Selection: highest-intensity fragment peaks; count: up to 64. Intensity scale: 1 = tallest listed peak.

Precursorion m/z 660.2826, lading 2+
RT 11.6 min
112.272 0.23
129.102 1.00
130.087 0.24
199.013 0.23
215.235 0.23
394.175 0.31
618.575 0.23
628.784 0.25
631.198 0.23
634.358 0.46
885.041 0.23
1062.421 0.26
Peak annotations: y1-H2O (129.102) | y1-NH3 (130.087) | y3 (394.175) | y8 (1062.421)
Match: KENDEYFSC[Carbamidomethyl]K
Chance of being right: 60%
Measured neutral mass: 1318.551 Da

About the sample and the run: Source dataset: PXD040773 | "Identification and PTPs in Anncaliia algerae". The sample was prepared from Anncaliia algerae. Recorded for this sample: material: purified polar tubes from germinated spores; extract: total extract: 2.5% SDS with 100 mM DTT. Proteolysis: trypsin. Acquisition: HCD on Q Exactive HF.